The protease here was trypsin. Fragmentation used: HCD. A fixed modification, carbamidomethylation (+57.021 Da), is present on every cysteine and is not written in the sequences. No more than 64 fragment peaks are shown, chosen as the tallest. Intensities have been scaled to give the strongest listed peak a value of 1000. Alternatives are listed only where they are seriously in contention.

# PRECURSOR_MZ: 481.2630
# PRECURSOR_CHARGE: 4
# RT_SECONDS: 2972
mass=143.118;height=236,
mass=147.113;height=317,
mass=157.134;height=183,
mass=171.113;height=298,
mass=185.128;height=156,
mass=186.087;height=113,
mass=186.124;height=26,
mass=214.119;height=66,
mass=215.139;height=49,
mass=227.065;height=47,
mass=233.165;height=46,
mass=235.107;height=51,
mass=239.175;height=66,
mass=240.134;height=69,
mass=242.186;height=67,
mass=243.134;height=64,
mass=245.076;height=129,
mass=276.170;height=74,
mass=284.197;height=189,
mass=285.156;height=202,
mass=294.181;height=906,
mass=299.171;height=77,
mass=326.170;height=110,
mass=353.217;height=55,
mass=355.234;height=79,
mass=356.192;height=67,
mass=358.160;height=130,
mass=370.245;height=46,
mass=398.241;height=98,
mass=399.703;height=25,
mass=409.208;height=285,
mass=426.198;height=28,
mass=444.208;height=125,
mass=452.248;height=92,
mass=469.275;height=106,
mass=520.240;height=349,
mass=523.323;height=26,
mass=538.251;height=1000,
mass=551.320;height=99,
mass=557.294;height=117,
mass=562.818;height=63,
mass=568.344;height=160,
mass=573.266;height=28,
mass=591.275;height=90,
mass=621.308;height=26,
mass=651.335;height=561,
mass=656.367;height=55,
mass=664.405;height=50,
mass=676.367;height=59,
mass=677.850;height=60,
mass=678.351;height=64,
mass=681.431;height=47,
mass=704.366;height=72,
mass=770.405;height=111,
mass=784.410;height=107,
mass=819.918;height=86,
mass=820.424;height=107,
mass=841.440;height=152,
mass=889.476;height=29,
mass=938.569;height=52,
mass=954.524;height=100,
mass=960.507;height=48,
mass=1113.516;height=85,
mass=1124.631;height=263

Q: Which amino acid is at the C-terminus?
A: Lysine, symbol K.

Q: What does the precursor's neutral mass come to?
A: Computed: 1921.023 Da. Method: (m/z − 1.00728) × 4.

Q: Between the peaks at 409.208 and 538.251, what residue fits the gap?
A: That is a gap of 129.043, so it matches glutamate (E) (residue mass 129.043).

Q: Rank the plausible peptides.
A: VAIANVLKEEGFIEDFK
Estimated probability: 0.99

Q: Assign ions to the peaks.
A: 143.118 (a2); 147.113 (y1); 157.134 (internal AI-CO); 171.113 (b2); 185.128 (internal AI); 186.087 (internal AN); 186.124 (internal NV-CO); 214.119 (internal NV); 215.139 (internal IE-CO); 227.065 (internal ED-H2O); 242.186 (internal LK); 243.134 (internal IE); 245.076 (internal ED); 276.170 (y2-H2O); 284.197 (b3); 285.156 (internal ANV); 294.181 (y2); 299.171 (internal IAN); 326.170 (y5^2); 355.234 (b4); 358.160 (internal IED); 398.241 (internal IANV); 399.703 (y6^2); 409.208 (y3); 444.208 (internal KEEG); 452.248 (b5-NH3); 469.275 (b5); 520.240 (y4-H2O); 538.251 (y4); 551.320 (b6-NH3); 562.818 (b11^2); 568.344 (b6); 621.308 (y10^2); 651.335 (y5); 664.405 (b7-NH3); 677.850 (y11^2); 678.351 (y11^2 13C); 681.431 (b7); 784.410 (y13^2); 819.918 (y14^2); 820.424 (y14^2 13C); 938.569 (b9); 1113.516 (y9); 1124.631 (b11)

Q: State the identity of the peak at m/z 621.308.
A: The m/z 621.308 peak is y10^2, meaning the last 10 residues (KEEGFIEDFK), charge 2+.

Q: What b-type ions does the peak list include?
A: b2, b3, b4, b5, b6, b7, b9 and b11.